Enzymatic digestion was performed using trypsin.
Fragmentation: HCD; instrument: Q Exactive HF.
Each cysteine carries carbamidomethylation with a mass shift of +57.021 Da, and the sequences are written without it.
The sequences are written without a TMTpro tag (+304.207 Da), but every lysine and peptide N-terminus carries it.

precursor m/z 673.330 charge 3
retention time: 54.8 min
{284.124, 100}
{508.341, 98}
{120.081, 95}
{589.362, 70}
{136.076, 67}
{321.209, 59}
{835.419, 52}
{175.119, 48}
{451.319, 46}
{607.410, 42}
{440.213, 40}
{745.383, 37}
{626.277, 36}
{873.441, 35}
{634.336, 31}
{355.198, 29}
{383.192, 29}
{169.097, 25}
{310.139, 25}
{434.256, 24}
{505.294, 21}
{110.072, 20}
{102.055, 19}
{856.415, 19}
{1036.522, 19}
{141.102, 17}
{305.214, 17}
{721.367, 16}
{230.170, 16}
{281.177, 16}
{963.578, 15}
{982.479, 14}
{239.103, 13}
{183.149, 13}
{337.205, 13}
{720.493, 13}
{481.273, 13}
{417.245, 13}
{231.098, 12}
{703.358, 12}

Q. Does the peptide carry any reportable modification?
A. Nope.

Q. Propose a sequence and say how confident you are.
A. EAESNFYQAQELER
Certainty: 0.99

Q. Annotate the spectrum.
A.
y1 +R: 175.119
y3 +LE: 417.245
y6 +AQE: 745.383
y7 +Q: 873.441
b1 +E: 434.256
b2 +A: 505.294
b3 +E: 634.336
b4 +S: 721.367
b5 +N: 835.419
b6 +F: 982.479
y7-NH3: 856.415
b4-H2O: 703.358
immonium E: 102.055
immonium F: 120.081
immonium Y: 136.076
cleaved tag: 305.214

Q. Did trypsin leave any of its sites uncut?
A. The peptide contains none.

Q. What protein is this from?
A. Beta-glucosidase 42 (BGLU42, Q9FIW4), residues 329 to 342 (other genes whose proteins hold it: 3).